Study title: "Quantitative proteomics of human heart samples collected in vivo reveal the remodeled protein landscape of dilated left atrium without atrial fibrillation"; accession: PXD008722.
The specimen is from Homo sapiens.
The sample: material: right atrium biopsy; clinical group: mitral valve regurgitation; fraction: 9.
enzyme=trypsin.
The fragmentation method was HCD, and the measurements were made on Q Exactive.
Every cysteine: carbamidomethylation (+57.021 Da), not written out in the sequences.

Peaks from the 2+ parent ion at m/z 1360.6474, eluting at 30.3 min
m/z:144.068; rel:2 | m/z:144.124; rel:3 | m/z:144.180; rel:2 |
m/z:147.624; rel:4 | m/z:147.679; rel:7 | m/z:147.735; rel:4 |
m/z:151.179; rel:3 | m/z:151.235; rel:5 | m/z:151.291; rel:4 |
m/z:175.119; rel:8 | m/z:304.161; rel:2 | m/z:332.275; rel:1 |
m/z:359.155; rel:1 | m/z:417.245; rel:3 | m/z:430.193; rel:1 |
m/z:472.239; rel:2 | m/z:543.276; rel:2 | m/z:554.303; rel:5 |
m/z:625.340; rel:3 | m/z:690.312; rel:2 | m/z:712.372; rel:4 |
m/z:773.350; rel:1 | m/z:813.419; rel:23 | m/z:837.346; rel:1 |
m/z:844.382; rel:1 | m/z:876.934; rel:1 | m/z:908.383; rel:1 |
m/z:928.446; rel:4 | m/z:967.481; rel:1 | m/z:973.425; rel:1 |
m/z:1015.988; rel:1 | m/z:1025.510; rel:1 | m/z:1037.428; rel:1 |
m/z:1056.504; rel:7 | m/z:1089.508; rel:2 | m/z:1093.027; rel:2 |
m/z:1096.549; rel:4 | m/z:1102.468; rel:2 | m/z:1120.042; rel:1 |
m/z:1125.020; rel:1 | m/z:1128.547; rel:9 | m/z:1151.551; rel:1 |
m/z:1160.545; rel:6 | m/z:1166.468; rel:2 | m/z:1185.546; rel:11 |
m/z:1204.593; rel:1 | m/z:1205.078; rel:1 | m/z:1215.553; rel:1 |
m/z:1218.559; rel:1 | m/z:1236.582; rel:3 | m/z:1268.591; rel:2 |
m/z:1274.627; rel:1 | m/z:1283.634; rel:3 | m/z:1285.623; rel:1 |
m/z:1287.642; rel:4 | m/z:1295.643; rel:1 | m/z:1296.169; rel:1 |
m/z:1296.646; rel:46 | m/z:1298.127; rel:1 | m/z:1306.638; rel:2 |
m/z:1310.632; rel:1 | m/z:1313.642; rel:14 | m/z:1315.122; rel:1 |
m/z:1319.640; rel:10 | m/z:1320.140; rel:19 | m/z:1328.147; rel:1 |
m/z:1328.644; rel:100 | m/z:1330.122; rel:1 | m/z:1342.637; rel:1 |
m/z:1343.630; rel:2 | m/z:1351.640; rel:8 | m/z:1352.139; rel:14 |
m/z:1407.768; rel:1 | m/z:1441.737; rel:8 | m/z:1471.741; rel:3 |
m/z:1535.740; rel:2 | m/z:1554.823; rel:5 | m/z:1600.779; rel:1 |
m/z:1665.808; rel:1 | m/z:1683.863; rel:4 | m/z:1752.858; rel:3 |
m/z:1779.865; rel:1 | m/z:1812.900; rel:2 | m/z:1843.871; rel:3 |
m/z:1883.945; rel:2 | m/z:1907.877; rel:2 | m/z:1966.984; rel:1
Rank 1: AITDAAM[Oxidation]M[Oxidation]AEELKKEQDTSAHLER
Probability: 99%
Modifications: oxidation on M7 and oxidation on M8; Elemental formula: C111H186N32O43S2; Calculated mass: 2719.2793 Da; Precursor mass error: +0.3 ppm; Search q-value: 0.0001; Observed mass: 2719.280 Da; Residues whose order the peaks leave open: A1-I2, T3-D4
Peak annotations: 1328.644 [prec-CH4SO^2], 813.419 [y7], 1352.139 [prec-NH3^2], 1313.642 [y11], 1185.546 [y10], 1128.547 [y20-CH4SO^2], 175.119 [y1], 1351.640 [prec-H2O^2], 1441.737 [y12], 1056.504 [y9], 1160.545 [y20^2], 1554.823 [y13], 554.303 [y4], 1683.863 [y14], 928.446 [y8], 712.372 [y6], 417.245 [y3], 1843.871 [b17-CH4SO], 625.340 [y5], 1471.741 [b14-CH4SO], 1236.582 [y22-CH4SO^2], 543.276 [b6], 1812.900 [y15], 304.161 [y2], 1093.027 [y19-CH4SO^2], 1102.468 [b11-CH4SO], 1883.945 [y16], 1907.877 [b17], 1166.468 [b11], 472.239 [b5], 1535.740 [b14], 1268.591 [y22^2], 1089.508 [y18^2], 690.312 [b7], 1215.553 [b12-CH4SO], 1015.988 [y17^2], 1600.779 [b15-CH4SO], 1966.984 [y17-CH4SO], 973.425 [b10-CH4SO], 1125.020 [y19^2], 359.155 [TDAA internal], 844.382 [b9-CH4SO], 1037.428 [b10], 908.383 [b9], 837.346 [b8], 773.350 [b8-CH4SO], 1151.551 [y20-H2O^2]